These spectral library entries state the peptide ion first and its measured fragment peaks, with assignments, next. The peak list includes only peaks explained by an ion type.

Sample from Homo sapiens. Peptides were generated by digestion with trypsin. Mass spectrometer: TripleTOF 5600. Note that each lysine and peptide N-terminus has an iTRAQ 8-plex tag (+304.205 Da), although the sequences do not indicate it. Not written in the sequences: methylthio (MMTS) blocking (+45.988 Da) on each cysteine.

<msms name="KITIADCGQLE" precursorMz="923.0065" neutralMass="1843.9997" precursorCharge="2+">
<mz>148.06 261.15 335.08 371.19 568.38 625.90 700.40 728.91 737.52 849.49 850.58 914.49 951.66 1064.71 1250.78 1456.83 1584.87 1845.00</mz>
<rel_int>48 133 97 49 73 222 85 122 101 182 73 146 61 85 97 36 327 999</rel_int>
<ion>"y(1)" "y(2)" "int(CGQ)" "y(3)-18" "b(5)^2" "b(6)^2" "b(7)^2" "b(8)^2" "b(1)" "b(10)^2" "b(2)" "precursor-17^2" "b(3)" "b(4)" "b(6)" "b(8)" "b(9)" "precursor"</ion>
</msms>
Reliability: almost certain